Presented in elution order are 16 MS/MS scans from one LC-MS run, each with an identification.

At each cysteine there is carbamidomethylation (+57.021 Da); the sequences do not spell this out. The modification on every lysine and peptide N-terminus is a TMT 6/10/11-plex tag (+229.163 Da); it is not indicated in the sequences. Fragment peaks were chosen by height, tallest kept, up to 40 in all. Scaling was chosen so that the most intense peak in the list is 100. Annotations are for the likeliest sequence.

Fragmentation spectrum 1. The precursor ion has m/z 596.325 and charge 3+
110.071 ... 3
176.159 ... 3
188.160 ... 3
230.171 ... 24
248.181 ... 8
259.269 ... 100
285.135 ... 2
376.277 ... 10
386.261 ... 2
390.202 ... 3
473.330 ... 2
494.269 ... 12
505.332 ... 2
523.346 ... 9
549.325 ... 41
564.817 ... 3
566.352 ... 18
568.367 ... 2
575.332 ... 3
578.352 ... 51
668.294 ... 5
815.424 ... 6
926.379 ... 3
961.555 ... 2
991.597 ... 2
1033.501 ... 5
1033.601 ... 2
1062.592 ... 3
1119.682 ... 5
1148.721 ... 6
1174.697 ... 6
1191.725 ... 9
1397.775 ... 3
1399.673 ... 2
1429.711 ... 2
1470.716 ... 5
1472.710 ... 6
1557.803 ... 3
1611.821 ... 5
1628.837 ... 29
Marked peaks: 376.28 (y1 +K) | 1119.68 (y6) | 1397.78 (y8 +YD) | 390.20 (b1 +C) | 668.29 (b3 +YD) | 926.38 (b5 +EE) | 230.17 (cleaved tag)
Sequence: CYDEEAGKK - fairly confident

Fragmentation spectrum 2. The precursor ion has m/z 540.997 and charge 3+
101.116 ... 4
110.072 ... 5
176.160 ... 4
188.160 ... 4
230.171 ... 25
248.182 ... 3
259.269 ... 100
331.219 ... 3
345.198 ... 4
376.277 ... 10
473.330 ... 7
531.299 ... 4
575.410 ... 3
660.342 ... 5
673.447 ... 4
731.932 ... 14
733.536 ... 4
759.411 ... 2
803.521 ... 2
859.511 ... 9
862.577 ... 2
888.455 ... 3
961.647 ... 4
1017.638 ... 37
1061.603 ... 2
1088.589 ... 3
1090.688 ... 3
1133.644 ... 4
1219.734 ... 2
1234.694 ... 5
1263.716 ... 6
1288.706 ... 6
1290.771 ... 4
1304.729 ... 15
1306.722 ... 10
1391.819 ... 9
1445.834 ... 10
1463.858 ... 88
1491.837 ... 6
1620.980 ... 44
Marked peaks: 376.28 (y1 +K) | 733.54 (y2 +K) | 862.58 (y3 +E) | 961.65 (y4 +V) | 1090.69 (y5 +E) | 1219.73 (y6 +E) | 1290.77 (y7 +A) | 331.22 (b1 +T) | 531.30 (b3 +AE) | 660.34 (b4 +E) | 759.41 (b5 +V) | 888.46 (b6 +E) | 1620.98 (p) | 230.17 (cleaved tag)
Sequence: TAEEVEKK - fairly confident

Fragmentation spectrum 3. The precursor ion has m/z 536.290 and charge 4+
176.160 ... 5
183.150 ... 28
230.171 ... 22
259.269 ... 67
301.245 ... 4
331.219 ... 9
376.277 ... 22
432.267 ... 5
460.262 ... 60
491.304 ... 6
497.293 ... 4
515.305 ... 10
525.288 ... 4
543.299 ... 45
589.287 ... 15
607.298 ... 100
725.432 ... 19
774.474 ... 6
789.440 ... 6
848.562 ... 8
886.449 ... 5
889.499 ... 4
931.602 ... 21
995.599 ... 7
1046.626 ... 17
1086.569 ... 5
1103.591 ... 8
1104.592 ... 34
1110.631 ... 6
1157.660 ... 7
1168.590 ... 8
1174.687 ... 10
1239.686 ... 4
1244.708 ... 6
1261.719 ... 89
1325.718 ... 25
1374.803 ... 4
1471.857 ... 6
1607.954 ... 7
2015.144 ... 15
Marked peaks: 376.28 (y1 +K) | 491.30 (y2 +D) | 848.56 (y3 +K) | 995.60 (y4 +M[Oxidation]) | 1110.63 (y5 +D) | 1325.72 (y7 +SQ) | 331.22 (b1 +T) | 460.26 (b2 +E) | 607.30 (b3 +M[Oxidation]) | 931.60 (y4-CH4SO) | 1046.63 (y5-CH4SO) | 1174.69 (y6-CH4SO) | 1261.72 (y7-CH4SO) | 1374.80 (y8-CH4SO) | 1471.86 (y9-CH4SO) | 543.30 (b3-CH4SO) | 589.29 (b3-H2O) | 886.45 (b6-H2O) | 432.27 (a2) | 230.17 (cleaved tag)
Sequence: TEM[Oxidation]PISQDM[Oxidation]KDK - confident

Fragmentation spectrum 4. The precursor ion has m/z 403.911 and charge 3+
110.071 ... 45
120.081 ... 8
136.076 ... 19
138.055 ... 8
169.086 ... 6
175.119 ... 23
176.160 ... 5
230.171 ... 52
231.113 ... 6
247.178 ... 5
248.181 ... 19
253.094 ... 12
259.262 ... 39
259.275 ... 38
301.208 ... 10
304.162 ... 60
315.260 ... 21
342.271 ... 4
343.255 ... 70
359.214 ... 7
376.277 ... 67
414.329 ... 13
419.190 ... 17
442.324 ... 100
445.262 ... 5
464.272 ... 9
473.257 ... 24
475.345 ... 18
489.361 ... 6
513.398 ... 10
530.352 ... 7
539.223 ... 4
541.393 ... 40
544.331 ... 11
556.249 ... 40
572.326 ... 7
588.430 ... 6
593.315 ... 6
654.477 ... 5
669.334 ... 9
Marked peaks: 175.12 (y1 +R) | 304.16 (y2 +E) | 419.19 (y3 +D) | 556.25 (y4 +H) | 669.33 (y5 +I) | 343.26 (b1 +I) | 442.32 (b2 +V) | 541.39 (b3 +V) | 654.48 (b4 +I) | 539.22 (y4-NH3) | 315.26 (a1) | 414.33 (a2) | 513.40 (a3) | 253.09 (internal HD) | 110.07 (Imm-H) | 230.17 (cleaved tag)
Sequence: IVVIHDER - confident

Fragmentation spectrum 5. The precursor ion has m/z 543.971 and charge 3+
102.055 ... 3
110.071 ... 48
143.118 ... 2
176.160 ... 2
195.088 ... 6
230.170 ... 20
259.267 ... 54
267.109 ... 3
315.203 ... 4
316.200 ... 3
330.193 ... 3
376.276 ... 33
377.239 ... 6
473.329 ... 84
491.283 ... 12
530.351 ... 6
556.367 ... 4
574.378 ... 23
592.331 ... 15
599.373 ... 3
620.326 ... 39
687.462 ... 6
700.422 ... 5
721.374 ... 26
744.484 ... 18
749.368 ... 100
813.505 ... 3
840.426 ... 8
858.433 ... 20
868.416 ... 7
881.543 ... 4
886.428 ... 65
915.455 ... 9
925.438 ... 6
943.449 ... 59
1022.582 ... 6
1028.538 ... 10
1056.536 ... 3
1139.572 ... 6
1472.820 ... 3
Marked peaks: 376.28 (y1 +K) | 473.33 (y2 +P) | 574.38 (y3 +T) | 687.46 (y4 +I) | 744.48 (y5 +G) | 881.54 (y6 +H) | 377.24 (b1 +F) | 491.28 (b2 +N) | 620.33 (b3 +E) | 749.37 (b4 +E) | 886.43 (b5 +H) | 943.45 (b6 +G) | 1056.54 (b7 +I) | 556.37 (y3-H2O) | 868.42 (b5-H2O) | 925.44 (b6-H2O) | 1139.57 (b8-H2O) | 592.33 (a3) | 721.37 (a4) | 858.43 (a5) | 915.46 (a6) | 1028.54 (a7) | 195.09 (internal HG) | 267.11 (internal EH) | 102.06 (Imm-E) | 110.07 (Imm-H) | 230.17 (cleaved tag)
Sequence: FNEEHGITPK - confident

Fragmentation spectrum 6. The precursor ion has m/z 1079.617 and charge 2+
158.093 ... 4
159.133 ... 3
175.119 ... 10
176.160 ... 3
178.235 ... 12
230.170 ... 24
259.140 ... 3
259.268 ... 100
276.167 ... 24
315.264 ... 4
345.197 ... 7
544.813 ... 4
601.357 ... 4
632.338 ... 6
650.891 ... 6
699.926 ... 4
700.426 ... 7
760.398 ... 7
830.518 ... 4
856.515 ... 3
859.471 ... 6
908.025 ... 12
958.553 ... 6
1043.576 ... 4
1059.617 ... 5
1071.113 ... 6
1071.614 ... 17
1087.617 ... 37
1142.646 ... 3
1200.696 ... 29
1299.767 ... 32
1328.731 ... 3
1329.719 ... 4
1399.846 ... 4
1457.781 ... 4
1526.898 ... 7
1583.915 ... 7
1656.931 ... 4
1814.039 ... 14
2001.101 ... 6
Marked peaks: 175.12 (y1 +R) | 276.17 (y2 +T) | 632.34 (y6) | 760.40 (y7 +Q) | 859.47 (y8 +V) | 1071.61 (y10 +IV) | 1328.73 (y12 +QE) | 1814.04 (y14 +KQ) | 345.20 (b1 +D) | 830.52 (b3 +KQ) | 1087.62 (b5 +QE) | 1200.70 (b6 +I) | 1299.77 (b7 +V) | 699.93 (b8++ +V) | 1526.90 (b9 +Q) | 1583.92 (b10 +G) | 158.09 (y1-NH3) | 259.14 (y2-NH3) | 1059.62 (a5) | 1071.11 (p-NH3++) | 230.17 (cleaved tag)
Sequence: DKQQEIVVQGAVETR - confident

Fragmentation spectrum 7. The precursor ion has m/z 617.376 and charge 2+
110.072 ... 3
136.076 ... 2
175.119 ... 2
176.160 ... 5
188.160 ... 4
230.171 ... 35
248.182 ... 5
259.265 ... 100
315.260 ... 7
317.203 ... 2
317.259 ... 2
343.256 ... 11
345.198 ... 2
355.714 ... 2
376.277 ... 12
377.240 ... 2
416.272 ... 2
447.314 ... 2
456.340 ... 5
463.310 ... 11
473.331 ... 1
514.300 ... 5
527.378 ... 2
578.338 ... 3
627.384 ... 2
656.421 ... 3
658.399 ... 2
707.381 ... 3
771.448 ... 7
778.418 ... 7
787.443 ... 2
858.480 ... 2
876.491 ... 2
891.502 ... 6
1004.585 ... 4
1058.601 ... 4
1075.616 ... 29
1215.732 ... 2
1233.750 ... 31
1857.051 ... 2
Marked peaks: 376.28 (y1 +K) | 463.31 (y2 +S) | 578.34 (y3 +D) | 707.38 (y4 +E) | 778.42 (y5 +A) | 891.50 (y6 +I) | 343.26 (b1 +L) | 456.34 (b2 +I) | 527.38 (b3 +A) | 656.42 (b4 +E) | 771.45 (b5 +D) | 858.48 (b6 +S) | 315.26 (a1) | 1233.75 (p) | 230.17 (cleaved tag)
Sequence: LIAEDSK - confident

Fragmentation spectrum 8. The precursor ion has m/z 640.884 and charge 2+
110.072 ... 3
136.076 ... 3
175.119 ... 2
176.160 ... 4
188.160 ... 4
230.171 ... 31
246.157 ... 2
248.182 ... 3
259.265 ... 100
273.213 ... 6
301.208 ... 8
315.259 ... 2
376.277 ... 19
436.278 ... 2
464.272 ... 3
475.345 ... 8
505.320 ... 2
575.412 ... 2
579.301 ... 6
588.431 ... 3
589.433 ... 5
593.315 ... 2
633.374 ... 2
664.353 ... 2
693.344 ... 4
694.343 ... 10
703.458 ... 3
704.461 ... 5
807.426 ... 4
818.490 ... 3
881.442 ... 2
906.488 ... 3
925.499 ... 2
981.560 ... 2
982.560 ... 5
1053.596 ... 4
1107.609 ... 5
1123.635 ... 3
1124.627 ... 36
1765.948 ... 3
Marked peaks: 376.28 (y1 +K) | 475.35 (y2 +V) | 588.43 (y3 +I) | 703.46 (y4 +D) | 301.21 (b1 +A) | 464.27 (b2 +Y) | 693.34 (b4 +ND) | 273.21 (a1) | 436.28 (a2) | 136.08 (Imm-Y) | 230.17 (cleaved tag)
Sequence: AYNDIVK - confident

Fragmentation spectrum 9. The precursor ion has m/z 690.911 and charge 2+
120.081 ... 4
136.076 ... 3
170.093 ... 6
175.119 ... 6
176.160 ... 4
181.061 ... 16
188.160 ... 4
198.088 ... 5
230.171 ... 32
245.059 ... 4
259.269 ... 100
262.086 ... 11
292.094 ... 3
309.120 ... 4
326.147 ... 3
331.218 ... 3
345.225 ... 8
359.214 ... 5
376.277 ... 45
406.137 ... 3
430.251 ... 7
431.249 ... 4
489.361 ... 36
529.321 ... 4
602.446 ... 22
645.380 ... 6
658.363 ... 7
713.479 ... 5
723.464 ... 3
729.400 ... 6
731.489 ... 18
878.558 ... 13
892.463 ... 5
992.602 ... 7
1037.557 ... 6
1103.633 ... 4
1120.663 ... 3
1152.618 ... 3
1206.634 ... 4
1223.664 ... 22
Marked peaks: 376.28 (y1 +K) | 489.36 (y2 +I) | 723.46 (y4 +AY) | 359.21 (b1 +E) | 430.25 (b2 +A) | 529.32 (b3 +V) | 658.36 (b4 +E) | 729.40 (b5 +A) | 892.46 (b6 +Y) | 331.22 (a1) | 136.08 (Imm-Y) | 230.17 (cleaved tag)
Sequence: EAVEAYIK - confident

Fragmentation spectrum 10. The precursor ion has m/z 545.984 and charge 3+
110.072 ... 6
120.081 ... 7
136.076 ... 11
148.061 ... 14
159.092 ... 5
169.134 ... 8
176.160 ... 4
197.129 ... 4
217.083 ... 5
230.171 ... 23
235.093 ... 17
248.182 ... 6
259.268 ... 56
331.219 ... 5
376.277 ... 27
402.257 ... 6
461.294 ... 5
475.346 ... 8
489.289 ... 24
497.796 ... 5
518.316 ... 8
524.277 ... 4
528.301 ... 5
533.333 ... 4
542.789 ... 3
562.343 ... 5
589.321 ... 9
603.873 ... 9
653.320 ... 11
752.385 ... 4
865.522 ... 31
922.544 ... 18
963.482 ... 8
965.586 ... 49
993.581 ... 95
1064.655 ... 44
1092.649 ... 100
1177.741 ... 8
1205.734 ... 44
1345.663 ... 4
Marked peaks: 148.06 (y1 +E) | 235.09 (y2 +S) | 865.52 (b3 +KYD) | 922.54 (b4 +G) | 993.58 (b5 +A) | 1092.65 (b6 +V) | 1205.73 (b7 +L) | 217.08 (y2-H2O) | 965.59 (a5) | 1064.66 (a6) | 1177.74 (a7) | 169.13 (internal PV-CO) | 197.13 (internal PV) | 136.08 (Imm-Y) | 230.17 (cleaved tag)
Sequence: KYDGAVLPVSE - confident

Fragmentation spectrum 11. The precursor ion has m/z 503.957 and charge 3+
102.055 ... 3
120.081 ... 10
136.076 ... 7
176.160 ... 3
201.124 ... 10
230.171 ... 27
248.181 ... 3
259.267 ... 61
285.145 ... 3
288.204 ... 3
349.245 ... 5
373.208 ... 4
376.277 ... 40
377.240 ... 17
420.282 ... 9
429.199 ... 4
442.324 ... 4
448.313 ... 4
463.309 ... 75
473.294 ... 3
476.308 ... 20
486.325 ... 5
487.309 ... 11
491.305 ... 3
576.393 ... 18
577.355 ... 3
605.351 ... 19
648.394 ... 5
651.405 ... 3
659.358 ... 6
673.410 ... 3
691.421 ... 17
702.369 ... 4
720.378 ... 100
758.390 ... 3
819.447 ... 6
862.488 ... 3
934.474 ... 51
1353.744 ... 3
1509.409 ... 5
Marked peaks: 376.28 (y1 +K) | 463.31 (y2 +S) | 576.39 (y3 +L) | 691.42 (y4 +D) | 377.24 (b1 +F) | 476.31 (b2 +V) | 605.35 (b3 +E) | 720.38 (b4 +D) | 819.45 (b5 +V) | 934.47 (b6 +D) | 673.41 (y4-H2O) | 702.37 (b4-H2O) | 349.25 (a1) | 448.31 (a2) | 577.36 (a3) | 201.12 (internal LS) | 102.06 (Imm-E) | 120.08 (Imm-F) | 230.17 (cleaved tag)
Sequence: FVEDVDLSK - confident

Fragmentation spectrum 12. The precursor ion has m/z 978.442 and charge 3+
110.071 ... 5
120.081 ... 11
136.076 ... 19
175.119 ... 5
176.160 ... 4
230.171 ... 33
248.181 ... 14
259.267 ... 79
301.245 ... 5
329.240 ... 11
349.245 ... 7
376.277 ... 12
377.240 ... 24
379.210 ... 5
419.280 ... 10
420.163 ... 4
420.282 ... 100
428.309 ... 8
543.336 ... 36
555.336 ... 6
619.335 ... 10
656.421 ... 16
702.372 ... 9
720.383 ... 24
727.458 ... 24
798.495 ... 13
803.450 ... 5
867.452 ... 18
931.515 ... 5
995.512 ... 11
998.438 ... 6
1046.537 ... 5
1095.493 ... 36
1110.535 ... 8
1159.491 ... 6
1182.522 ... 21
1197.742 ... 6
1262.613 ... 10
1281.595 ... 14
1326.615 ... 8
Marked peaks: 175.12 (y1 +R) | 1159.49 (y10) | 619.34 (b3 +M[Oxidation]IE) | 720.38 (b4 +T) | 867.45 (b5 +F) | 995.51 (b6 +Q) | 1110.54 (b7 +D) | 1326.62 (b9 +SE) | 998.44 (y9-CH4SO) | 1095.49 (y10-CH4SO) | 1182.52 (y11-CH4SO) | 1281.60 (y12-CH4SO) | 555.34 (b3-CH4SO) | 702.37 (b4-H2O) | 803.45 (b5-CH4SO) | 931.52 (b6-CH4SO) | 1046.54 (b7-CH4SO) | 1262.61 (b9-CH4SO) | 120.08 (Imm-F) | 136.08 (Imm-Y) | 230.17 (cleaved tag)
Sequence: M[Oxidation]IETFQDSEYVVSPSGSCTTM[Oxidation]FR - fairly confident

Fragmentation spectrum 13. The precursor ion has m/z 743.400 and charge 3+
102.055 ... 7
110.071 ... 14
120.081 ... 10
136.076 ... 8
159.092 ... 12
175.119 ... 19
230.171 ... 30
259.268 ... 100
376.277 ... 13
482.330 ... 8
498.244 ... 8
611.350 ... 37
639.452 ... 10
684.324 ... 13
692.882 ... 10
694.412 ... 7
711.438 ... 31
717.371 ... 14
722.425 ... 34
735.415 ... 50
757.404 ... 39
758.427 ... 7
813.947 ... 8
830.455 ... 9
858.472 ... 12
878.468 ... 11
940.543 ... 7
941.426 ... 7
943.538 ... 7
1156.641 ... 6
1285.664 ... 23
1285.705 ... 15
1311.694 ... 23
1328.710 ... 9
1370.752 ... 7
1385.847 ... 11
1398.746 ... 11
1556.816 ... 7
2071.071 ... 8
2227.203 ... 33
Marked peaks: 175.12 (y1 +R) | 717.37 (y5) | 830.46 (y6 +I) | 943.54 (y7 +L) | 711.44 (b4) | 1285.66 (b9) | 1398.75 (b10 +L) | 482.33 (b2-NH3) | 694.41 (b4-NH3) | 1370.75 (a10) | 102.06 (Imm-E) | 159.09 (Imm-W) | 230.17 (cleaved tag)
Sequence: RLPDQESTELIWQIDR - fairly confident

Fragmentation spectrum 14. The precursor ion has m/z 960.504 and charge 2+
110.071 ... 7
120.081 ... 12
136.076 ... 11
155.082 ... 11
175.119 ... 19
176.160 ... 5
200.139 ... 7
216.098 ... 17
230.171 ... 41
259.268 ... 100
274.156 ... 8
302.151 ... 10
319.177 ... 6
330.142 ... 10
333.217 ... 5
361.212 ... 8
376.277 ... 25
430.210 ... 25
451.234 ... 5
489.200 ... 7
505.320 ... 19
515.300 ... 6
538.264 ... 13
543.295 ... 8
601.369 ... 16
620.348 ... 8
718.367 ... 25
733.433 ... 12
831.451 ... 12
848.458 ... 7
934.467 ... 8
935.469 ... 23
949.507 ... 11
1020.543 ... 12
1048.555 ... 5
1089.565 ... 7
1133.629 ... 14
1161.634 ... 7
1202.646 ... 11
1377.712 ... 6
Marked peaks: 175.12 (y1 +R) | 601.37 (y5) | 1089.57 (y9) | 1202.65 (y10 +L) | 361.21 (b1 +M) | 718.37 (b4 +LED) | 831.45 (b5 +L) | 333.22 (a1) | 489.20 (internal PEFD) | 120.08 (Imm-F) | 230.17 (cleaved tag)
Sequence: MLEDLPEFDALLER - fairly confident

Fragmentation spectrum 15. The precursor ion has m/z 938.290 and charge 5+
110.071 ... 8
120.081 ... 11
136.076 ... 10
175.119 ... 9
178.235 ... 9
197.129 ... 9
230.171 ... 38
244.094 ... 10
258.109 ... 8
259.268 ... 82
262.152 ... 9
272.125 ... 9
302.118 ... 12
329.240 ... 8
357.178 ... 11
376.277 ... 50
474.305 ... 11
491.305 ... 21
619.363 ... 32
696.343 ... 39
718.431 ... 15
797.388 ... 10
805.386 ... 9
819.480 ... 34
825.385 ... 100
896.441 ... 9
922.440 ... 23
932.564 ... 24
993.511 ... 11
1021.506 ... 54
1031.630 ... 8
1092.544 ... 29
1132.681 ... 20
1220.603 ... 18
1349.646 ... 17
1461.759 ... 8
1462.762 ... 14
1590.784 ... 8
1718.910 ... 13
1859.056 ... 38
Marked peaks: 376.28 (y1 +K) | 491.31 (y2 +D) | 619.36 (y3 +Q) | 718.43 (y4 +V) | 819.48 (y5 +T) | 932.56 (y6 +I) | 1031.63 (y7 +V) | 1132.68 (y8 +T) | 1859.06 (y15) | 696.34 (b4) | 825.39 (b5 +E) | 922.44 (b6 +P) | 1021.51 (b7 +V) | 1092.54 (b8 +A) | 1220.60 (b9 +Q) | 1349.65 (b10 +E) | 1590.78 (b12 +QL) | 797.39 (a5) | 993.51 (a7) | 197.13 (internal PV) | 244.09 (internal DQ) | 258.11 (internal QE) | 272.13 (internal PSS) | 357.18 (internal QLD) | 136.08 (Imm-Y) | 230.17 (cleaved tag)
Sequence: SYTDEPVAQEQLDQIIEAVQSAPSSINGQQVTVITVQDK - fairly confident

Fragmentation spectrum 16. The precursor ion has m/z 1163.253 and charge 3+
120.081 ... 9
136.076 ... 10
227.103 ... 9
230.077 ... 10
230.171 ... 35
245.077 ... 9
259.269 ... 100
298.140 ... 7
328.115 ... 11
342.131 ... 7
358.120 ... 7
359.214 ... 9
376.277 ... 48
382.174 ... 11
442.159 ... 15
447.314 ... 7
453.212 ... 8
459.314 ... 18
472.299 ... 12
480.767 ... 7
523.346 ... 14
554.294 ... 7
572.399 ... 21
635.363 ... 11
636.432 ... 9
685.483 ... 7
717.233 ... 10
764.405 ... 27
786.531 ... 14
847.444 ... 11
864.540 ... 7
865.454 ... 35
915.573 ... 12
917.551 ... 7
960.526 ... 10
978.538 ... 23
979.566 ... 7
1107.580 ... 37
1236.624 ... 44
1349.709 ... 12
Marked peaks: 376.28 (y1 +K) | 979.57 (y6) | 359.21 (b1 +E) | 472.30 (b2 +I) | 635.36 (b3 +Y) | 764.41 (b4 +E) | 865.45 (b5 +T) | 978.54 (b6 +L) | 1107.58 (b7 +E) | 1236.62 (b8 +E) | 1349.71 (b9 +I) | 459.31 (y2-CH4SO) | 572.40 (y3-CH4SO) | 685.48 (y4-CH4SO) | 786.53 (y5-CH4SO) | 915.57 (y6-CH4SO) | 847.44 (b5-H2O) | 960.53 (b6-H2O) | 136.08 (Imm-Y) | 230.17 (cleaved tag)
Sequence: EIYETLEEIADSCQSVANNLETIIM[Oxidation]K - fairly confident

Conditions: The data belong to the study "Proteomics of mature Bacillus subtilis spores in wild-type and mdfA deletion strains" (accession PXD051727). Sample from Bacillus subtilis PY79. Sample conditions: strain: PY79; material: mature spores; extract: high pH reversed-phase peptide fraction; fraction: 3. The digestion used trypsin. Measurements were performed with Orbitrap Fusion as the instrument.